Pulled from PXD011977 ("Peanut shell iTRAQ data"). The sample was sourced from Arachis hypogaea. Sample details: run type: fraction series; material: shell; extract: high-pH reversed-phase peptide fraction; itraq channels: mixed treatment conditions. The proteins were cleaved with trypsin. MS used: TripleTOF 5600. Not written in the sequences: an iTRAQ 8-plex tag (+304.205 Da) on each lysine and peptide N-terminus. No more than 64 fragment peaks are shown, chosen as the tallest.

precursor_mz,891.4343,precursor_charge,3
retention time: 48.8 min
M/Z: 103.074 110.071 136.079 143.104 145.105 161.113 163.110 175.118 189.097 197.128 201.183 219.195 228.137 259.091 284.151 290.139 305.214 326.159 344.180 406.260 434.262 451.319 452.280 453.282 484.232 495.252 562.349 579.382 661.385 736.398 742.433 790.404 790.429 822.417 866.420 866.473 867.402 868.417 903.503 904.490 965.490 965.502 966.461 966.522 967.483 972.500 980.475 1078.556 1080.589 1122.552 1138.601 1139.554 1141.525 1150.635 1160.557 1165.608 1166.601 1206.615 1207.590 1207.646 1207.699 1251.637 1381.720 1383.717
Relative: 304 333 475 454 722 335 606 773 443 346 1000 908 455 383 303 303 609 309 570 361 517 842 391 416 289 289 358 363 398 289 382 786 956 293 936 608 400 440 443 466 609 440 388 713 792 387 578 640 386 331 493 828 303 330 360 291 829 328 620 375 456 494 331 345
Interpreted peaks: 451.319 y1+ | 579.382 y2+ | 742.433 y3+ | 972.500 y5+ | 1160.557 y7+ | 434.262 b1+ | 661.385 b3+ | 790.429 b4+ | 903.503 b5+ | 1165.608 b7+ | 562.349 y2-NH3+ | 1381.720 b9-H2O+ | 406.260 a1+ | 305.214 cleaved tag
Top candidate: ENLEIFDFSLTSDDYQK, 99%
Mods: only the fixed ones | Elemental formula: C106[13C]14H182N26[15N]2O40 | Calculated mass: 2671.3479 Da | Precursor error: -25.0 ppm | Bonds covered: 10 of 16 | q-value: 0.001 | Species: Arachis hypogaea | Neutral mass: 2671.281 Da